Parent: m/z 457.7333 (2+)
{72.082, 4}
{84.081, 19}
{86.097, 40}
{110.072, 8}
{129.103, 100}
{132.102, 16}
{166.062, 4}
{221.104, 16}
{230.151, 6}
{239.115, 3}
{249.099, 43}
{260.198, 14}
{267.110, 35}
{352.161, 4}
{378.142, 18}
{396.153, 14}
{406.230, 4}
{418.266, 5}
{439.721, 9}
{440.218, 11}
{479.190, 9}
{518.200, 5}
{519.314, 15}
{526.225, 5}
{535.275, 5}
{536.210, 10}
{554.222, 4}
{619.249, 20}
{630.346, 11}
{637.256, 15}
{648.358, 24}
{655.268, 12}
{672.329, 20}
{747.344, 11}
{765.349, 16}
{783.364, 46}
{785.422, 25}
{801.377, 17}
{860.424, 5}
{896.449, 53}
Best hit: EHETGTKI, probability 0.99
Modifications: none
Theoretical neutral mass: 913.4505 Da
Precursor mass error: +1.7 ppm
Cleavages seen: 7 of 7
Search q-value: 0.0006
Protein match: Insulin-like growth factor 2 mRNA-binding protein 2 (IGF2BP2, Q9Y6M1)
Observed mass: 913.452 Da
Labelled peaks: 783.36 b7; 86.10 imm(L/I); 267.11 b2; 785.42 y7; 648.36 y6; 84.08 imm(K-NH3); 378.14 b3-H2O; 765.35 b7-H2O; 132.10 y1; 637.26 b6-H2O; 519.31 y5; 396.15 b3; 260.20 y2; 655.27 b6; 630.35 y6-H2O; 536.21 b5-H2O; 479.19 b4-H2O; 110.07 imm(H); 230.15 internal TK; 418.27 y4; 526.23 a5; 554.22 b5; 239.12 a2

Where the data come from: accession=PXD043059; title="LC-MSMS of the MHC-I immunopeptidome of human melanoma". This one is from Homo sapiens. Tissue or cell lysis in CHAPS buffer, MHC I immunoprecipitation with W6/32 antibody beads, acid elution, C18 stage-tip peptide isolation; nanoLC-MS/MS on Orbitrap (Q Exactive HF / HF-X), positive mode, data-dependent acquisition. Experimental condition: extract: MHC class I immunoprecipitated peptides. Measurement was carried out with no protease digestion.